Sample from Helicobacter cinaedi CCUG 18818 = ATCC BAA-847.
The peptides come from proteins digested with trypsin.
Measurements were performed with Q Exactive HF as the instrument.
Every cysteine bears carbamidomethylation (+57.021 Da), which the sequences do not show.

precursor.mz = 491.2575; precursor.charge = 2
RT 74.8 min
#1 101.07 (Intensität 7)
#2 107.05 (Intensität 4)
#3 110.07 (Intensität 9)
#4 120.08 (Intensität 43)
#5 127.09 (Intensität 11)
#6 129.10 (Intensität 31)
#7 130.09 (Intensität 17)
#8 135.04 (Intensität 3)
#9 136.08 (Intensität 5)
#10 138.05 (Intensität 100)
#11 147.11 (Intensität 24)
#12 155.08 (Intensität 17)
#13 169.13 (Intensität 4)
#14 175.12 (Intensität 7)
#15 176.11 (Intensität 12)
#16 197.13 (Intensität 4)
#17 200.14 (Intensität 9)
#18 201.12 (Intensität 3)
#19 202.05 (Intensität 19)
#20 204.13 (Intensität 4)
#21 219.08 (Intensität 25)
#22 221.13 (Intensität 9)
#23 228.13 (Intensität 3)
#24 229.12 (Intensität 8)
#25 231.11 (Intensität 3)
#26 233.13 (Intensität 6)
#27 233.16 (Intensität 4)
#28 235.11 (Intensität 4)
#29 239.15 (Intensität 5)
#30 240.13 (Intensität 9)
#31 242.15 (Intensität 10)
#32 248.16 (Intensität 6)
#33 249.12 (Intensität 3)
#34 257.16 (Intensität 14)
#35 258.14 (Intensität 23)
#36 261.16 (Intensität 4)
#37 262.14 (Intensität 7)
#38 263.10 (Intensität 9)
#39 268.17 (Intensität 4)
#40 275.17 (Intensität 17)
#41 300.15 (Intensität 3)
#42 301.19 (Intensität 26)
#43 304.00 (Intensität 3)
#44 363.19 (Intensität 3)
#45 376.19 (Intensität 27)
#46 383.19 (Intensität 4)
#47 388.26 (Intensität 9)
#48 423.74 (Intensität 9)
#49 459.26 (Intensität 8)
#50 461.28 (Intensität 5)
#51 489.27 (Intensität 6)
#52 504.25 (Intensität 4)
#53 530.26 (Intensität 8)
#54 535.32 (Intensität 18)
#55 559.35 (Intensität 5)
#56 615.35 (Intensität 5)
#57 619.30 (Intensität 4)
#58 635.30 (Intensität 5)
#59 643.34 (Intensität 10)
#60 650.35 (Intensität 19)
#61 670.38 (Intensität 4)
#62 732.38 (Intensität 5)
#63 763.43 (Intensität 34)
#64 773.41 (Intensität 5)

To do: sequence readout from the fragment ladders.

The uncharged mass of the precursor at m/z 491.2575 (2+) is 980.500 Da.

y-ion series, C-terminus onward, starting at 19.018 (water plus a proton):
y1 147.11: +128.09 = K
y2 275.17: +128.06 = Q
y3 388.26: +113.09 = L/I
y4 535.32: +147.06 = F
y5 650.35: +115.03 = D
y6 763.43: +113.08 = L/I
The whole peptide (MH+) lies 218.08 above the last y ion, matching a gap that fits A + M(+15.99), or M + S (order open)

Together the steps give <gap 218.08>LDFLQK, with each open stretch written as its mass. I and L are not distinguished.

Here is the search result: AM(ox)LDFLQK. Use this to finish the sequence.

Gap 218.08 -> AM(ox) (218.073)
The whole peptide comes to 980.500 Da, against 980.500 measured.

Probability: 0.99
Fragment ions: 120.08 imm. F, 763.43 y6, 129.10 y1-H2O, 376.19 internal LDF, 219.08 b2, 147.11 y1, 258.14 y2-NH3, 650.35 y5, 535.32 y4, 155.08 b2-CH4SO, 275.17 y2, 130.09 y1-NH3, 257.16 y2-H2O, 643.34 b6-CH4SO, 388.26 y3, 530.26 b5-CH4SO, 101.07 imm. Q, 489.27 internal LDFL, 383.19 b4-CH4SO, 268.17 y4++